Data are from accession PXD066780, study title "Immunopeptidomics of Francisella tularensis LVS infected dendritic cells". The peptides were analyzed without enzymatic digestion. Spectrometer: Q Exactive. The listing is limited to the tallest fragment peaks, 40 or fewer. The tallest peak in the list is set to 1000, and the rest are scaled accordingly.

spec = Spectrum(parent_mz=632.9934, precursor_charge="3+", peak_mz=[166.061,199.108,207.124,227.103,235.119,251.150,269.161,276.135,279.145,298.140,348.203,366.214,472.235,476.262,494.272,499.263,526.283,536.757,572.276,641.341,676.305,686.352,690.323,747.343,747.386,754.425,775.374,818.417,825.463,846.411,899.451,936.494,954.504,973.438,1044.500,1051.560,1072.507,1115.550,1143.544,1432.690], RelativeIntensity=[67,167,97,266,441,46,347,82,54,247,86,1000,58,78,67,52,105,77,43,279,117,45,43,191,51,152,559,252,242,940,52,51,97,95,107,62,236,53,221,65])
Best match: VGGERFEAPEALFQPHL
Probability correct: 99%
Modified residues: none
Elemental formula: C87H129N23O25
Theoretical neutral mass: 1895.9530 Da
Mass error: +2.8 ppm
Backbone bonds with an ion: 11 of 16
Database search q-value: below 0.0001
Stretches of unproven order: G2-R5, F6-E7, H16-L17
Peak assignments: PE-CO internal at 199.108; PH-CO internal at 207.124; PE internal at 227.103; PH internal at 235.119; y2-H2O at 251.150; y2 at 269.161; FQ internal at 276.135; EAP internal at 298.140; y3-H2O at 348.203; y3 at 366.214; b9++ at 472.235; y4-H2O at 476.262; y4 at 494.272; b5 at 499.263; y9++ at 526.283; b10++ at 536.757; b11++ at 572.276; y5 at 641.341; PEALFQ internal at 686.352; y6 at 754.425; b7 at 775.374; a8 at 818.417; y7 at 825.463; b8 at 846.411; y16++ at 899.451; y8-H2O at 936.494; y8 at 954.504; y9 at 1051.560; b10 at 1072.507; a11 at 1115.550; b11 at 1143.544